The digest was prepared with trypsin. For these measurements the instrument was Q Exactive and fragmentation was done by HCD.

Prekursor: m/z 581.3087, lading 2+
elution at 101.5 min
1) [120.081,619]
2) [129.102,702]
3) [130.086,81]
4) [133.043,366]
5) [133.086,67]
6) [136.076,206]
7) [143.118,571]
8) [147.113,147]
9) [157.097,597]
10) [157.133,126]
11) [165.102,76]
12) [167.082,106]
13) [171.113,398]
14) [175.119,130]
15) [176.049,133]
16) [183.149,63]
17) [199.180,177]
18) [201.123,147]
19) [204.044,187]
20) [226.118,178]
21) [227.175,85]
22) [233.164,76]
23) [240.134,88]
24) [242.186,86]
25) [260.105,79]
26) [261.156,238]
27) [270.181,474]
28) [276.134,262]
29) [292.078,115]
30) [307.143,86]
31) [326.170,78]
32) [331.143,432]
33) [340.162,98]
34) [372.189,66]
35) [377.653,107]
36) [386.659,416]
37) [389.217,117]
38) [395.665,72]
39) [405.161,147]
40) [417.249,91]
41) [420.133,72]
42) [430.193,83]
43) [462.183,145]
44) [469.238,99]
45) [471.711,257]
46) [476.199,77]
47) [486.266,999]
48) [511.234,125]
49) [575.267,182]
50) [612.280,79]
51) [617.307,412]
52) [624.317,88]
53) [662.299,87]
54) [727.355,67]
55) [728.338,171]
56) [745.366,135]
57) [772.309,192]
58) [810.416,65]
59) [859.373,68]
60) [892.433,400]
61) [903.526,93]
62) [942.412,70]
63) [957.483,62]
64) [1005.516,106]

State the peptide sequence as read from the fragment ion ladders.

The precursor is at m/z 581.3087, its charge is 2+, and its neutral mass is 1160.603 Da.

The y ladder begins at 19.018 (water plus a proton) and is read from the C-terminus:
y1 147.113: +128.095 = K
y2 261.156: +114.043 = N
y3 389.217: +128.061 = Q
y4 486.266: +97.049 = P
y5 617.307: +131.041 = M
y6 745.366: +128.059 = Q
y7 892.433: +147.067 = F
y8 1005.516: +113.083 = L/I
From the final y ion to the whole peptide (MH+): 156.09 = a gap consistent with R, or G + V

b ions, from the N-terminus, starting at a proton (1.007):
b(n) 157.097: +156.090 = a gap consistent with R, or G + V
b(n) 270.181: +113.084 = L/I
b(n) 417.249: +147.068 = F

Together the steps give <156.090>LFQMPQNK, with each open stretch written as its mass. Mass does not tell L from I, so L stands for either.

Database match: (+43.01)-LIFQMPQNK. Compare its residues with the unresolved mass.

(+43.01)-L accounts for the 156.090 gap (calc. 156.090).
The peptide's calculated mass is 1160.601 Da.

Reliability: 0.90
Annotated peaks: y(4) 486.266 | a(1) 129.102 | imm. F 120.081 | b(1) 157.097 | b(2) 270.181 | y(5) 617.307 | y(7) 892.433 | int FQ 276.134 | y(2) 261.156 | int PQ 226.118 | y(6)-NH3 728.338 | y(1) 147.113 | y(6) 745.366 | y(3) 389.217 | y(8) 1005.516 | y(4)-NH3 469.238 | int PQN 340.162 | b(3) 417.249 | a(2) 242.186 | y(1)-NH3 130.086 | int QM 260.105 | y(3)-NH3 372.189